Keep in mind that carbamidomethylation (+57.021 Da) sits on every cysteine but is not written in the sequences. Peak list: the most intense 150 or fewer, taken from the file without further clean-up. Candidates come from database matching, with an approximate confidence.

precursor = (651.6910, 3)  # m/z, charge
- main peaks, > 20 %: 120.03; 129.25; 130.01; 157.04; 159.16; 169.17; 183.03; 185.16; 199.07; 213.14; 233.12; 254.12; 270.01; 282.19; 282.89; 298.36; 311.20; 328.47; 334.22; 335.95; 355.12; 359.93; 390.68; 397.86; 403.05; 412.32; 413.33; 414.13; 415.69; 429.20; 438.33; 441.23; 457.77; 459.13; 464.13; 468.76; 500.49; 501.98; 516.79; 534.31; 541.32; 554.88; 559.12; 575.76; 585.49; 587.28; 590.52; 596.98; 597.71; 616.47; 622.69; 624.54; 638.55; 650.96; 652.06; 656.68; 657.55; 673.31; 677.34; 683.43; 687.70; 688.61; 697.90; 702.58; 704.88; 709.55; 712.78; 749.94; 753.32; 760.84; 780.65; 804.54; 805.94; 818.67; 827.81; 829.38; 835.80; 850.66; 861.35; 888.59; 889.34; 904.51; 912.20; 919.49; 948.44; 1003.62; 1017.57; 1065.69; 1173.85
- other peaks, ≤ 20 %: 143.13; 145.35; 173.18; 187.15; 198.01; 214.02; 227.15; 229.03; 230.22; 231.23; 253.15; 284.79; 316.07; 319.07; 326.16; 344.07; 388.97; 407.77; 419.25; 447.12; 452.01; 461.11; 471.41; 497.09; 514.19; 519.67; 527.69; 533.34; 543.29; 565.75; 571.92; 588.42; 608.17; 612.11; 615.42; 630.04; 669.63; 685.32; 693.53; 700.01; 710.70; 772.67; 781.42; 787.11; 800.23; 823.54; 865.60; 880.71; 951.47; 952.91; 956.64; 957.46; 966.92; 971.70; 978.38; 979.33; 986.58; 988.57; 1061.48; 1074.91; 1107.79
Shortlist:
#1 RLGGPDLAVSVWDAIEVR	0.99
Mods: none; Formula: C87H141N25O26; Calculated mass: 1952.0480 Da; Matched intensity: 11%; Neutral mass: 1952.051 Da
Fragment assignments: a1 at 129.25 | imm W at 159.16 | y6 at 702.58 | b7 at 709.55 | b7 M+1 at 710.70 | b8 at 780.65 | y7 at 888.59 | b11 at 1065.69 | y10 at 1173.85

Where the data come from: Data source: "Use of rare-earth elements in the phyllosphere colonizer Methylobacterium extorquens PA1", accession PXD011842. In terms of species, the sample is from Methylorubrum extorquens PA1. The peptides result from digestion with trypsin. The measurements used Orbitrap Fusion as the mass spectrometer and HCD for fragmentation. The fragment scans are low resolution (about ±0.5 m/z).